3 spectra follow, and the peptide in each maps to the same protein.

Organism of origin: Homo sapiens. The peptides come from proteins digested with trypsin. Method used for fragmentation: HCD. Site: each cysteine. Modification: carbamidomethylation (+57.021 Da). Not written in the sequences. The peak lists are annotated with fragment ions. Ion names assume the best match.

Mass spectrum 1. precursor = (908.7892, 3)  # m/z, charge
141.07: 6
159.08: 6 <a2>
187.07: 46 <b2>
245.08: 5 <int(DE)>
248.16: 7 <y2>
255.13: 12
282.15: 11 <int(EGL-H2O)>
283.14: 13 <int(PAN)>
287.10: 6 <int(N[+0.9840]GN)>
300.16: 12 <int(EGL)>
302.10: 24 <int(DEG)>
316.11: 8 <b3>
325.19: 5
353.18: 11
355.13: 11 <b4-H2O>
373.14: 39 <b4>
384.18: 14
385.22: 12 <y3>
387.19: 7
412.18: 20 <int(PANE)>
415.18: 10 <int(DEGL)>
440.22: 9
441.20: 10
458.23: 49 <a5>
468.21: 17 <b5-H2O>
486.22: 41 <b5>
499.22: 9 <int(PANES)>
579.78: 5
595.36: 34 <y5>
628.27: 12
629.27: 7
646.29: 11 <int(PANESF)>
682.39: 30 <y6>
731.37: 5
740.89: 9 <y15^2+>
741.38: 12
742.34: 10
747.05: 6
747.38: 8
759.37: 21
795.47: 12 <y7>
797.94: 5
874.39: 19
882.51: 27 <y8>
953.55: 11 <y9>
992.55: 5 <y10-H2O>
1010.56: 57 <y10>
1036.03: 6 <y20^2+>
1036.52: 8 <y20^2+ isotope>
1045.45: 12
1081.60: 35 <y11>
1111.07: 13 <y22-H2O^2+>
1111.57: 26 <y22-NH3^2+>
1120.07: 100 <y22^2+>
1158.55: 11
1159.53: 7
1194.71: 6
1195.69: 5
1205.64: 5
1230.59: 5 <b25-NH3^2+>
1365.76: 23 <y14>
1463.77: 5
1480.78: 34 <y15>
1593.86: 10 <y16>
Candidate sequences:
1) ADEGLPANESFLN[+0.9840]GNLAGASLSPLHTK (98%)

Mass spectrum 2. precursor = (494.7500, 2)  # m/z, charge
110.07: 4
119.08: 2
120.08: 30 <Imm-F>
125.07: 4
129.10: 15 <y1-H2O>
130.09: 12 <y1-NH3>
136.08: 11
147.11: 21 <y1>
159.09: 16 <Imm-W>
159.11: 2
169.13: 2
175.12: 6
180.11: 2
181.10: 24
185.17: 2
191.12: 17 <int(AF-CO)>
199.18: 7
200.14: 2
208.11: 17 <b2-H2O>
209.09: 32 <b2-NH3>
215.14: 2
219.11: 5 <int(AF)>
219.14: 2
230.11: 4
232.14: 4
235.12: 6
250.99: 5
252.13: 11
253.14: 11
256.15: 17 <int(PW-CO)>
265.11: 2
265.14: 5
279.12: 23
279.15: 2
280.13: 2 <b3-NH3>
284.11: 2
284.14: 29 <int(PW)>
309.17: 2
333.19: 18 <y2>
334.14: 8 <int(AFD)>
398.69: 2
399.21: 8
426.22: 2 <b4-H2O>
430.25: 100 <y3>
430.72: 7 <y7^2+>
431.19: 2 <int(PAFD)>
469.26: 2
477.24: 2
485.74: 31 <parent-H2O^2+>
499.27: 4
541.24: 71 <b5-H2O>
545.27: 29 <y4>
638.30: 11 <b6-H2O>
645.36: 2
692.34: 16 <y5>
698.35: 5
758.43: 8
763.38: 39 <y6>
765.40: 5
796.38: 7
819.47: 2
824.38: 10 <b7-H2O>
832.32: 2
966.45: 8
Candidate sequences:
1) QPAFDPWK (99%)

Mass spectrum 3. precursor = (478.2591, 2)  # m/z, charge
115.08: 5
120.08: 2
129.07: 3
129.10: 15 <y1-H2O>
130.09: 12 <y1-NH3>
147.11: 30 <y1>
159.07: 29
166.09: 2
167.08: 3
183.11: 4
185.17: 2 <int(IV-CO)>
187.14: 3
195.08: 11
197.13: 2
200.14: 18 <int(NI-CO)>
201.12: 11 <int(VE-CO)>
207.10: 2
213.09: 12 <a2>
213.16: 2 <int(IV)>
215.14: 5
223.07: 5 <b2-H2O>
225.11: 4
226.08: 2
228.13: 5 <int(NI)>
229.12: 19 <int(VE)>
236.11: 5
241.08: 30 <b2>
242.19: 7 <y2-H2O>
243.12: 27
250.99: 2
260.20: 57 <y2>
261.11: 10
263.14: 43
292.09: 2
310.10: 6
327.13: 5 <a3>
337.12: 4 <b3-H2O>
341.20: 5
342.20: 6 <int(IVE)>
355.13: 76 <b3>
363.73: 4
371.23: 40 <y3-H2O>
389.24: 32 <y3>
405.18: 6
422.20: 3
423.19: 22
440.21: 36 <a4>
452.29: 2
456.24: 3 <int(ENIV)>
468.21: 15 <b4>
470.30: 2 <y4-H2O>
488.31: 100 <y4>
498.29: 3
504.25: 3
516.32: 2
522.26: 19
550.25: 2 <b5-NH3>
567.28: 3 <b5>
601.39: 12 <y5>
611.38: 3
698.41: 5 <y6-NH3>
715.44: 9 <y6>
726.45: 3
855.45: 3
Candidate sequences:
1) [-17.0265]-QENIVELK (99%)

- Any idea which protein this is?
  Cyclin-dependent kinase-like 5 (CDKL5, O76039).

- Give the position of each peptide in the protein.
  QENIVELK (69-76), ADEGLPANESFLNGNLAGASLSPLHTK (356-382), QPAFDPWK (753-760).

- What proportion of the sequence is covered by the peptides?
  43 out of 960 residues (4%).